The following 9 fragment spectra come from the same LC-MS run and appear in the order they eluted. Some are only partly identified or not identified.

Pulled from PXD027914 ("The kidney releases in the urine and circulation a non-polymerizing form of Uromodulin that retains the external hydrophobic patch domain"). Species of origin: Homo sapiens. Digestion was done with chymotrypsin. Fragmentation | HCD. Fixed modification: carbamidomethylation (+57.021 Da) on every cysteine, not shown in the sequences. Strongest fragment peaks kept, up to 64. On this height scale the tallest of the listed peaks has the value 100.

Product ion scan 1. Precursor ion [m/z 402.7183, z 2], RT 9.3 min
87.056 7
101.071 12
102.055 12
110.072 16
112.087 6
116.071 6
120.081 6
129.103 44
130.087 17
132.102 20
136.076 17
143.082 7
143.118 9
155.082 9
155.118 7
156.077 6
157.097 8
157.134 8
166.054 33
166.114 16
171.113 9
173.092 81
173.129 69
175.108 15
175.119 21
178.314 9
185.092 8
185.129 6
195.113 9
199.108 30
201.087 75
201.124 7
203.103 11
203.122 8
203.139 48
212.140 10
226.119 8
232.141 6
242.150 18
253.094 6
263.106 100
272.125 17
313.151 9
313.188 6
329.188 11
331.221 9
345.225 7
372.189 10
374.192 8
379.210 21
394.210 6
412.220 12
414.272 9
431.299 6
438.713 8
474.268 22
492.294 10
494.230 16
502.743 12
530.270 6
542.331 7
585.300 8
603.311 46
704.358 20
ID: KTALQPM[Oxidation]
P(correct): 0.35
Alternative assignments: something else, probability 0.65
Measured neutral mass: 803.422 Da
Ion assignments: 101.071 immonium Q | 102.055 y1-64 | 166.054 y1 | 199.108 y2-64 | 212.140 b2-18 | 263.106 y2 | 394.210 prec-17^2 | 414.272 b4 | 542.331 b5

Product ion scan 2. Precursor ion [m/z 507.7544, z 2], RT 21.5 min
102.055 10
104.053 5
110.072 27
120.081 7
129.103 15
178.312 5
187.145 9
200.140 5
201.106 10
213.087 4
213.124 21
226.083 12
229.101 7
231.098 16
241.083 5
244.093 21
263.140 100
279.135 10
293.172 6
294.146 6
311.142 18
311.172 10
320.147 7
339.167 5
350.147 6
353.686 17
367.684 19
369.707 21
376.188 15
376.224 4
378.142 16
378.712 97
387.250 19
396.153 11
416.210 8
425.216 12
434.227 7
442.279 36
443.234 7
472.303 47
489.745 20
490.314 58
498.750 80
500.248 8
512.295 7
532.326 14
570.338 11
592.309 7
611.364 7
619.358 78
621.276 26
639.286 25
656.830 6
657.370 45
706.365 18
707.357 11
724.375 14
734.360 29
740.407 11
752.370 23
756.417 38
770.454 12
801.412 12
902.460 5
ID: EEHSRIPF
P(correct): 0.99
Matched intensity: 58%; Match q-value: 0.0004; Protein: Collagen alpha-1(XV) chain (COL15A1, P39059); Measured neutral mass: 1013.494 Da; Specificity: one end was not made by the enzyme
Ion assignments: 102.055 a1 | 110.072 immonium H | 120.081 immonium F | 231.098 a2 | 241.083 b2-18 | 263.140 y2 | 311.142 b5-18^2 | 320.147 b5^2 | 367.684 b6-18^2 | 369.707 y6-18^2 | 376.224 y3 | 378.142 b3-18 | 378.712 y6^2 | 396.153 b3 | 416.210 b7-18^2 | 425.216 b7^2 | 434.227 y7-18^2 | 443.234 y7^2 | 498.750 prec-18^2 | 532.326 y4 | 619.358 y5 | 621.276 b5-18 | 639.286 b5 | 724.375 a6 | 734.360 b6-18 | 752.370 b6 | 756.417 y6

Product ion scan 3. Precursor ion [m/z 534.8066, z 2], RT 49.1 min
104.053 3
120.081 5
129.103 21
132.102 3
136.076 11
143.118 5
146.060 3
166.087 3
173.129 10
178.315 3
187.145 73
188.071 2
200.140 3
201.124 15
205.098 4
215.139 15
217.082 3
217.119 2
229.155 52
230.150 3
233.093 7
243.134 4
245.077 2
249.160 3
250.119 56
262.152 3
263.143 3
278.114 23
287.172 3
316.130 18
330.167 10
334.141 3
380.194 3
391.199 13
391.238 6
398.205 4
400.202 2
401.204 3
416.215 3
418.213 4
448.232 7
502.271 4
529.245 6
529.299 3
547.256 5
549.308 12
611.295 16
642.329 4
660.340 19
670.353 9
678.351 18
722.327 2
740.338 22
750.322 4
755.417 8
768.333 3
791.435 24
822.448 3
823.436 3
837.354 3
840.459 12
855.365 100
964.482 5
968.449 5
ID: no confident match
Measured neutral mass: 1067.599 Da

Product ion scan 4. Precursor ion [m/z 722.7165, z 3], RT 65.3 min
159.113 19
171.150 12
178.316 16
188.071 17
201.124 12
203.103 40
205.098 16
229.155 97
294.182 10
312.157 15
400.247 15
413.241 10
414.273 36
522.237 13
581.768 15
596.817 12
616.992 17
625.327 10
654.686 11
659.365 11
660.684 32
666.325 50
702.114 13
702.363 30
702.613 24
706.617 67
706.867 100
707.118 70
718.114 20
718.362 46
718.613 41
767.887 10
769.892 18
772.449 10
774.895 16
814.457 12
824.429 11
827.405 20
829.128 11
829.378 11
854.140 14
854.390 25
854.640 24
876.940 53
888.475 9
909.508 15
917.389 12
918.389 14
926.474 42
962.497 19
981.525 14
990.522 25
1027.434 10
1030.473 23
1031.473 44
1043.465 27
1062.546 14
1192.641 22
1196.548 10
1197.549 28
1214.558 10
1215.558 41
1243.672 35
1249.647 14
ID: SVKVVN[Deamidated]STTGPGEHLRNALW
P(correct): 0.98
Matched intensity: 22%; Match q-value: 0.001; Protein: Thrombospondin-1 (THBS1, P07996); Measured neutral mass: 2165.128 Da
Ion assignments: 159.113 a2 | 205.098 y1 | 414.273 b4 | 596.817 y10^2 | 625.327 y11^2 | 659.365 y5 | 660.684 y18^3 | 769.892 y14^2 | 772.449 y6 | 827.405 y15^2 | 876.940 y16^2 | 909.508 y7 | 926.474 y17^2 | 981.525 b19^2 | 990.522 y18^2 | 1249.647 y11

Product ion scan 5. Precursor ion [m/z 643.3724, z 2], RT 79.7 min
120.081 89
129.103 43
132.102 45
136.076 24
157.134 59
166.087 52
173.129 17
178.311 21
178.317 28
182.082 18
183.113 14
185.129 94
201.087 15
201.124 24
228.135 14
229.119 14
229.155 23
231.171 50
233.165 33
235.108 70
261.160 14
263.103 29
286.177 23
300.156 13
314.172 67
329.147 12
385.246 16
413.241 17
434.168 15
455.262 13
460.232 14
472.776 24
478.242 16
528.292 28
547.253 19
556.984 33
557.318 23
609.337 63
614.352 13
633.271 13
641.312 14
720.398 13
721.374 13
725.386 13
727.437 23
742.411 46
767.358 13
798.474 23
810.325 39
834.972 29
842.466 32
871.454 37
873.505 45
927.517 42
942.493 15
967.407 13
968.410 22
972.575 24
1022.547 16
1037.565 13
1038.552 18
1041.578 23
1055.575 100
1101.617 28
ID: LAEVSKVAEQVL
P(correct): 0.99
Matched intensity: 40%; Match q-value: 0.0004; Protein: Retinoid-inducible serine carboxypeptidase (SCPEP1, Q9HB40); Measured neutral mass: 1284.730 Da; Specificity: one end was not made by the enzyme
Ion assignments: 132.102 y1 | 157.134 a2 | 185.129 b2 | 231.171 y2 | 286.177 a3 | 300.156 internal-AEV | 314.172 b3 | 329.147 internal-AEQ | 385.246 a4 | 413.241 b4 | 528.292 b10^2 | 727.437 b7 | 798.474 b8 | 873.505 y8 | 927.517 b9 | 972.575 y9 | 1037.565 b10-18 | 1038.552 b10-17 | 1055.575 b10 | 1101.617 y10

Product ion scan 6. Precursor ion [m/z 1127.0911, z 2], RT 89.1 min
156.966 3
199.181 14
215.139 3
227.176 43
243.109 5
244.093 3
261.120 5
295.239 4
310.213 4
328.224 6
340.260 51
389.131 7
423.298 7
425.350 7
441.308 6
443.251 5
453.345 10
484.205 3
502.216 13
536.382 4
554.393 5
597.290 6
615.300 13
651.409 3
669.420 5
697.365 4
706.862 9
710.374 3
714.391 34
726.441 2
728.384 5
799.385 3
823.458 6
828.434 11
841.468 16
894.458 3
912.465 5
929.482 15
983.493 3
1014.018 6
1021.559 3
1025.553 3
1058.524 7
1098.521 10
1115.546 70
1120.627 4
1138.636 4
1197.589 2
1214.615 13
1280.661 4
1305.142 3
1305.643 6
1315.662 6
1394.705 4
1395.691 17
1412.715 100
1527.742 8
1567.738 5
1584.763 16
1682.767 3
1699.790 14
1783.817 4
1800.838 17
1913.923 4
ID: IILLTDGDPTVGETNPRSIQN
P(correct): 0.99
Matched intensity: 86%; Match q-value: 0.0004; Protein: Inter-alpha-trypsin inhibitor heavy chain H4 (ITIH4, Q14624); Measured neutral mass: 2252.168 Da; Specificity: one end was not made by the enzyme
Ion assignments: 199.181 a2 | 215.139 internal-LT | 227.176 b2 | 243.109 y2-18 | 244.093 y2-17 | 261.120 y2 | 310.213 internal-LLT-18 | 328.224 internal-LLT | 340.260 b3 | 389.131 internal-TDGD | 425.350 a4 | 441.308 internal-ILLT | 443.251 internal-LLTD | 453.345 b4 | 536.382 b5-18 | 554.393 b5 | 651.409 b6-18 | 669.420 b6 | 697.365 y6-17 | 706.862 y13^2 | 714.391 y6 | 726.441 b7 | 823.458 b8-18 | 828.434 y7 | 841.468 b8 | 929.482 y8 | 1021.559 b10-18 | 1058.524 y9 | 1098.521 y10-17 | 1115.546 y10 | 1120.627 b11-18 | 1138.636 b11 | 1197.589 y11-17 | 1214.615 y11 | 1315.662 y12 | 1394.705 y13-18 | 1395.691 y13-17 | 1412.715 y13 | 1527.742 y14 | 1567.738 y15-17 | 1584.763 y15 | 1682.767 y16-17 | 1699.790 y16 | 1783.817 y17-17 | 1800.838 y17 | 1913.923 y18

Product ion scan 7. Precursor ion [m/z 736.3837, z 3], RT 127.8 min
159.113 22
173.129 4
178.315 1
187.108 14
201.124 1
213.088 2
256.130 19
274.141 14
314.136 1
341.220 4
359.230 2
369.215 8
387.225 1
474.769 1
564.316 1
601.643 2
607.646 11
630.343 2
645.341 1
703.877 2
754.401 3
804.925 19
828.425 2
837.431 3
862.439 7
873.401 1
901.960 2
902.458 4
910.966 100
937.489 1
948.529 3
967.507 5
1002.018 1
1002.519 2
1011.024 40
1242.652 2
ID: SVSLPDTTFPVDRVERLEF
P(correct): 0.99
Matched intensity: 92%; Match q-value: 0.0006; Protein: Olfactomedin-4 (OLFM4, Q6UX06); Measured neutral mass: 2206.129 Da; Specificity: one end was not made by the enzyme
Ion assignments: 159.113 a2 | 173.129 internal-SL-28 | 187.108 b2 | 201.124 internal-SL | 213.088 internal-PD | 256.130 b3-18 | 274.141 b3 | 314.136 internal-PDT | 359.230 a4 | 369.215 b4-18 | 387.225 b4 | 474.769 y7^2 | 564.316 y4 | 630.343 y10^2 | 645.341 y16^3 | 703.877 y11^2 | 754.401 y12^2 | 804.925 y13^2 | 862.439 y14^2 | 901.960 y15-18^2 | 902.458 y15-17^2 | 910.966 y15^2 | 948.529 y7 | 967.507 y16^2 | 1002.018 y17-18^2 | 1002.519 y17-17^2 | 1011.024 y17^2 | 1242.652 y10-17

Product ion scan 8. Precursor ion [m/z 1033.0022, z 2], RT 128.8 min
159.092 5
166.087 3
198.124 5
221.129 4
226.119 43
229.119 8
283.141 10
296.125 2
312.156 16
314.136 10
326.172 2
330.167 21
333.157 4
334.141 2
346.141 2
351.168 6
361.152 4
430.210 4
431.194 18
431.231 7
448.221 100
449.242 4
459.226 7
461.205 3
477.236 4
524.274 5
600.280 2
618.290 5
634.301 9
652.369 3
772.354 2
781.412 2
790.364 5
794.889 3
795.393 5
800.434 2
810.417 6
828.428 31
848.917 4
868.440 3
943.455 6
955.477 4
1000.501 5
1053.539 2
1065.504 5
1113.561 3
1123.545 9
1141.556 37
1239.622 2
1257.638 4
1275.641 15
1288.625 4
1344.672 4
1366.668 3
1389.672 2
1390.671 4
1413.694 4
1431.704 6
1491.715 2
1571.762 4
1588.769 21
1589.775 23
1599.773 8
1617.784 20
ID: IDTFPTDPIKESSWPQGF
P(correct): 0.99
Matched intensity: 76%; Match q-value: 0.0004; Protein: Prostatic acid phosphatase (ACP3, P15309); Measured neutral mass: 2063.990 Da; Specificity: one end was not made by the enzyme
Ion assignments: 159.092 immonium W | 166.087 y1 | 198.124 internal-PQ-28 | 226.119 internal-PQ | 229.119 b2 | 283.141 internal-PQG | 296.125 internal-PTD-18 | 312.156 b3-18 | 314.136 internal-PTD | 326.172 internal-DPI | 330.167 b3 | 333.157 y3-18 | 334.141 y3-17 | 351.168 y3 | 361.152 internal-SSW | 430.210 y4-18 | 431.194 y4-17 | 448.221 y4 | 449.242 a4 | 459.226 b4-18 | 461.205 internal-DTFP | 477.236 b4 | 524.274 internal-PTDPI | 634.301 y5 | 652.369 internal-PTDPIK | 772.354 b7-18 | 790.364 b7 | 794.889 y14^2 | 795.393 y14^2 iso1 | 848.917 b15-18^2 | 1000.501 b9 | 1065.504 y9 | 1239.622 b11-18 | 1257.638 b11 | 1275.641 y11 | 1344.672 b12 | 1390.671 y12 | 1413.694 b13-18 | 1431.704 b13 | 1491.715 y13 | 1588.769 y14 | 1589.775 y14 iso1 | 1599.773 b14-18 | 1617.784 b14

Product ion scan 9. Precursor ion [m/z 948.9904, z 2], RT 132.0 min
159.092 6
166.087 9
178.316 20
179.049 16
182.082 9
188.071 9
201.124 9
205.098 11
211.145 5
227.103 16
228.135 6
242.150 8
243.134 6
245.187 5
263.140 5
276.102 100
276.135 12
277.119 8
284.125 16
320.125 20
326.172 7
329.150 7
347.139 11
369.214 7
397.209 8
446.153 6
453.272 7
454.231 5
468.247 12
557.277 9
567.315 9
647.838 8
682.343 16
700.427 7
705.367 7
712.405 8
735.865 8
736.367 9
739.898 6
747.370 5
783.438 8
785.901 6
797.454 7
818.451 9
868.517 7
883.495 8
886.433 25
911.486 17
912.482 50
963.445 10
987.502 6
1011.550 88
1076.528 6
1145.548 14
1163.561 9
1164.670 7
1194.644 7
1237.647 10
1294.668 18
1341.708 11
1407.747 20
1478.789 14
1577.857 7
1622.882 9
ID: RLIEEGVDVPEGLAVDW
P(correct): 0.99
Matched intensity: 42%; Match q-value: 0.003; Protein: Pro-epidermal growth factor (EGF, P01133); Measured neutral mass: 1895.966 Da; Specificity: one end was not made by the enzyme
Ion assignments: 159.092 immonium W | 205.098 y1 | 242.150 internal-GLA | 284.125 internal-PEG | 320.125 y2 | 326.172 internal-VPE | 397.209 internal-PEGL | 468.247 internal-PEGLA | 567.315 internal-PEGLAV | 647.838 b12^2 | 739.898 b14^2 | 797.454 b7 | 886.433 y8 | 912.482 b8 | 1011.550 b9 | 1237.647 b11 | 1294.668 b12 | 1407.747 b13 | 1478.789 b14 | 1577.857 b15